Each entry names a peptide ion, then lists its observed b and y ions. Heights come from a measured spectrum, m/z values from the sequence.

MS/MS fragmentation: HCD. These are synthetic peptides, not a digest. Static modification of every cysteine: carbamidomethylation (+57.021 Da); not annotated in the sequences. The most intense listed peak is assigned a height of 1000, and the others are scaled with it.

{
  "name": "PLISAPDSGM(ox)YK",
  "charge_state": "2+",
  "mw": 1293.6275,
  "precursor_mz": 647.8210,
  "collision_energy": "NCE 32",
  "moz": [147.1128,211.1441,310.1761,324.2282,407.1760,411.2602,457.2115,482.2973,514.2330,601.2650,716.2920,813.3447,884.3818,971.4139,1084.4979,1197.5820],
  "relInt": [20,1000,30,130,50,80,30,30,40,190,40,570,160,460,320,70],
  "ann": ["y1+","b2+","y2+","b3+","y7++","b4+","y3+","b5+","y4+","y5+","y6+","y7+","y8+","y9+","y10+","y11+"]
}

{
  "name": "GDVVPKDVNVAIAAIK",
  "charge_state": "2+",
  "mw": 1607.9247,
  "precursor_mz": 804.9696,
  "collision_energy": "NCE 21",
  "moz": [147.1128,260.1969,272.1241,331.2340,371.1925,402.2711,468.2453,515.3552,547.7957,586.3923,604.3377,619.8770,639.8563,669.4112,675.3748,711.3672,718.9454,731.9169,799.5036,810.4356,898.5720,1013.5990,1094.5841,1141.6940,1207.6681,1238.7467,1349.7423],
  "relInt": [40,40,250,20,170,40,10,10,20,10,50,1000,150,90,160,20,510,30,20,20,20,60,20,20,20,410,30],
  "ann": ["y1+","y2+","b3+","y3+","b4+","y4+","b5+","y5+","b11++","y6+","b12++","y12++","b13++","y13++","b14++","b7+","y14++","b15++","y8+","b8+","y9+","y10+","b11+","y11+","b12+","y12+","b14+"]
}

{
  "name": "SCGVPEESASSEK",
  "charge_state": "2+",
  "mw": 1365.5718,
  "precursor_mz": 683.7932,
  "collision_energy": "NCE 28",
  "moz": [248.0699,305.0914,404.1598,450.2195,482.2169,608.2886,737.3312,866.3738,963.4266,1062.4950,1119.5165],
  "relInt": [230,480,300,20,80,20,20,10,1000,20,100],
  "ann": ["b2+","b3+","b4+","y4+","y9++","y6+","y7+","y8+","y9+","y10+","y11+"]
}

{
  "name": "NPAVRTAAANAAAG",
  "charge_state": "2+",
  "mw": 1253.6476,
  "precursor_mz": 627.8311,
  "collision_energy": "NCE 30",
  "moz": [147.0764,212.1030,218.1135,283.1401,289.1506,382.2085,391.2194,403.1936,426.7379,483.7594,519.2780,554.7965,710.3944,781.4315,852.4686,966.5115,972.5221,1037.5487,1108.5858],
  "relInt": [170,130,140,110,30,30,40,30,230,1000,880,60,110,130,290,190,50,240,50],
  "ann": ["y2+","b2+","y3+","b3+","y4+","b4+","b8++","y5+","b9++","b10++","b11++","b12++","b7+","b8+","b9+","b10+","y11+","b11+","b12+"]
}

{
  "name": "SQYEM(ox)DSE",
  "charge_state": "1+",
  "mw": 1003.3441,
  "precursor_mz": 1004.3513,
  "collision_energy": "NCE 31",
  "moz": [148.0604,216.0979,235.0925,379.1612,497.1548,508.2038,626.1974,655.2392,770.2662,789.2607],
  "relInt": [30,1000,110,340,460,270,110,100,80,160],
  "ann": ["y1+","b2+","y2+","b3+","y4+","b4+","y5+","b5+","b6+","y6+"]
}

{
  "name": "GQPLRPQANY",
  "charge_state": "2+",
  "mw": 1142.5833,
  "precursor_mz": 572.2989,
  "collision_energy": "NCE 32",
  "moz": [182.0812,186.0873,296.1241,389.2219,479.7589,552.3253,592.2725,748.3737,777.4366,848.4737,861.4577,958.5105,962.5167],
  "relInt": [90,280,30,80,110,60,60,70,150,30,60,1000,20],
  "ann": ["y1+","b2+","y2+","b7++","y8++","b5+","y5+","y6+","b7+","b8+","y7+","y8+","b9+"]
}

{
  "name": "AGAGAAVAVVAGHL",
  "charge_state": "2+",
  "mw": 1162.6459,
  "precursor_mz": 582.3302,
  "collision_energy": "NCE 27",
  "moz": [129.0659,200.1030,257.1244,269.1608,326.1823,328.1616,397.2194,399.1987,482.7823,496.2878,498.2671,516.7829,518.3009,546.8116,569.3042,595.3562,666.3933,668.3726,765.4617,767.4410,836.4988,838.4781,907.5359,964.5574,1035.5946],
  "relInt": [120,240,330,180,250,610,360,530,10,380,290,30,20,20,140,390,1000,80,650,30,670,10,140,210,20],
  "ann": ["b2+","b3+","b4+","y2+","y3+","b5+","y4+","b6+","y11++","y5+","b7+","b13++","y12++","y13++","b8+","y6+","y7+","b9+","y8+","b10+","y9+","b11+","y10+","y11+","y12+"]
}

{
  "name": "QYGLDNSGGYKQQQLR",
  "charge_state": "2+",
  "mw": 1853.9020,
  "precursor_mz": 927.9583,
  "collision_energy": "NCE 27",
  "moz": [175.1190,288.2030,292.1292,349.1506,416.2616,544.3202,577.2617,639.8311,672.3787,697.3445,782.3973,800.4737,863.9290,963.5370,1020.5585,1077.5800,1164.6119,1278.6549,1393.6819,1563.7874],
  "relInt": [375,250,250,250,250,375,125,625,625,250,1000,375,375,125,250,625,500,625,500,250],
  "ann": ["y1+","y2+","b2+","b3+","y3+","y4+","b5+","y11++","y5+","y12++","y14++","y6+","y15++","y7+","y8+","y9+","y10+","y11+","y12+","y14+"]
}

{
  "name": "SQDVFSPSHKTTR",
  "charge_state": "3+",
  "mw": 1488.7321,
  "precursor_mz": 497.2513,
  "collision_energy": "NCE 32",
  "moz": [175.1190,216.0979,321.6877,331.1248,365.2037,377.2143,413.7301,457.2462,505.3093,530.7803,580.3146,607.7936,637.8280,642.3682,729.4002,826.4530,913.4850,985.4374,1060.5535],
  "relInt": [440,520,160,380,100,150,940,830,170,970,310,40,1000,130,130,880,310,20,200],
  "ann": ["y1+","b2+","y5++","b3+","y6++","y3+","y7++","y8++","y4+","y9++","y10++","b11++","y11++","y5+","y6+","y7+","y8+","b9+","y9+"]
}

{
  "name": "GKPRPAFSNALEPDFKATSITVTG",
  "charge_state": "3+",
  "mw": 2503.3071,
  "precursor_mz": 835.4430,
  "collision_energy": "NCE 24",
  "moz": [177.0870,186.1237,276.1554,377.2031,478.2591,513.7776,570.3196,618.8271,634.8409,749.4039,814.4150,841.4679,955.5108,964.5049,1008.0209,1026.5480,1064.5629,1115.0868,1139.6320,1164.6210,1236.6471,1268.6746,1365.6897],
  "relInt": [571,61,82,41,41,347,408,61,1000,41,61,41,102,102,61,122,122,224,143,224,265,326,61],
  "ann": ["y2+","b2+","y3+","y4+","b9++","b10++","b11++","y12++","b12++","y8+","b15++","b8+","b9+","b18++","b19++","b10+","b20++","b21++","b11+","b22++","y12+","b12+","y13+"]
}

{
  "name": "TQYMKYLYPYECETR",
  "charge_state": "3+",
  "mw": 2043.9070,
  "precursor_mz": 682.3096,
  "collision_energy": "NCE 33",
  "moz": [175.1190,230.1135,276.1666,393.1768,477.7029,524.2173,559.2346,565.2399,652.3123,694.2825,761.3558,815.3756,857.3458,908.4077,928.4597,954.3986,1091.5231,1117.4619,1230.5459,1393.6093],
  "relInt": [70,300,140,150,310,40,20,180,30,360,20,140,390,20,140,1000,50,140,60,50],
  "ann": ["y1+","b2+","y2+","b3+","y7++","b4+","y8++","y4+","b5+","y5+","y11++","b6+","y6+","y13++","b7+","y7+","b8+","y8+","y9+","y10+"]
}

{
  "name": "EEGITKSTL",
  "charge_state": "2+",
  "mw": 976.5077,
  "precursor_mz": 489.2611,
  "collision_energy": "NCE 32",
  "moz": [132.1019,233.1496,259.0925,316.1139,320.1816,331.7078,448.2766,549.3243,662.4083,719.4298,745.3727,846.4203,848.4724],
  "relInt": [260,100,140,80,50,20,320,1000,40,310,10,10,20],
  "ann": ["y1+","y2+","b2+","b3+","y3+","y6++","y4+","y5+","y6+","y7+","b7+","b8+","y8+"]
}